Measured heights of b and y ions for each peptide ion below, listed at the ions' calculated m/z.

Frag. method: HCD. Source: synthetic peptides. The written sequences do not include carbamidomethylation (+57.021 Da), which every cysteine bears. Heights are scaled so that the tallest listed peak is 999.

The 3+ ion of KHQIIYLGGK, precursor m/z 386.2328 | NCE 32
147.113,213 <y1+>; 187.624,14 <y4++>; 197.614,34 <b3++>; 204.134,273 <y2+>; 254.156,58 <b4++>; 261.156,999 <y3+>; 266.161,130 <b2+>; 269.155,13 <y5++>;
310.698,17 <b5++>; 374.240,512 <y4+>; 394.220,199 <b3+>; 507.304,242 <b4+>; 537.303,451 <y5+>; 620.388,64 <b5+>; 650.387,69 <y6+>; 783.451,31 <b6+>

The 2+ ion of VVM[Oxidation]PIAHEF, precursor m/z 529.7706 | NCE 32
166.086,273 <y1+>; 199.144,480 <b2+>; 295.129,17 <y2+>; 346.180,280 <b3+>; 357.184,74 <y6++>; 382.710,7 <b7++>; 430.702,211 <y7++>; 432.188,332 <y3+>;
480.236,34 <y8++>; 503.225,247 <y4+>; 616.309,83 <y5+>; 713.362,999 <y6+>; 860.397,288 <y7+>; 959.466,28 <y8+>

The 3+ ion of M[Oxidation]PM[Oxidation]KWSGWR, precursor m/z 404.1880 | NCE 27
175.119,346 <y1+>; 209.614,33 <y3++>; 245.095,135 <b2+>; 253.130,143 <y4++>; 361.198,238 <y2+>; 410.217,121 <y6++>; 418.220,804 <y3+>; 483.734,190 <y7++>;
505.252,999 <y4+>; 520.226,46 <b4+>; 532.261,642 <y8++>; 691.331,252 <y5+>; 819.426,150 <y6+>

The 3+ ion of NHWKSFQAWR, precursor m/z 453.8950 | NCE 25
175.119,103 <y1+>; 216.621,10 <y3++>; 252.109,613 <b2+>; 280.651,35 <y4++>; 327.161,30 <b5++>; 354.185,65 <y5++>; 361.198,154 <y2+>; 397.701,18 <y6++>;
400.696,88 <b6++>; 432.235,745 <y3+>; 438.188,128 <b3+>; 461.748,160 <y7++>; 464.725,38 <b7++>; 500.243,19 <b8++>; 554.788,999 <y8++>; 560.294,506 <y4+>;
593.283,13 <b9++>; 623.317,84 <y9++>; 653.315,21 <b5+>; 707.362,155 <y5+>; 794.394,354 <y6+>; 922.489,24 <y7+>

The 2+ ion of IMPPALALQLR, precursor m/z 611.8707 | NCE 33
175.119,16 <y1+>; 245.132,32 <b2+>; 288.203,6 <y2+>; 416.262,9 <y3+>; 441.282,196 <y8++>; 489.808,999 <y9++>; 529.346,24 <y4+>; 555.329,4 <y10++>;
600.383,49 <y5+>; 713.467,45 <y6+>; 784.504,60 <y7+>; 881.557,174 <y8+>; 978.609,139 <y9+>

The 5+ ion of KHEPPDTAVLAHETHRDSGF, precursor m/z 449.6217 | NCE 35
166.086,697 <y1+>; 198.106,55 <b3++>; 223.108,98 <y2+>; 246.632,164 <b4++>; 266.161,250 <b2+>; 295.158,116 <b5++>; 310.140,208 <y3+>; 352.672,250 <b6++>;
359.667,31 <y6++>; 362.497,55 <y9+++>; 386.176,64 <y10+++>; 395.204,406 <b3+>; 403.196,234 <b7++>; 410.191,68 <y7++>; 423.871,61 <y11+++>; 438.714,228 <b8++>;
474.712,51 <y8++>; 488.248,83 <b9++>; 492.257,201 <b4+>; 514.255,20 <y14+++>; 543.242,999 <y9++>; 578.760,768 <y10++>; 581.268,201 <y5+>; 584.948,33 <y16+++>;
635.302,719 <y11++>; 684.836,420 <y12++>; 704.336,103 <b6+>; 718.327,186 <y6+>; 720.355,266 <y13++>; 770.879,99 <y14++>; 805.384,63 <b7+>; 819.374,447 <y7+>;
828.392,74 <y15++>; 876.421,111 <b8+>; 948.417,407 <y8+>; 975.489,27 <b9+>; 1085.476,106 <y9+>; 1156.513,71 <y10+>; 1269.597,28 <y11+>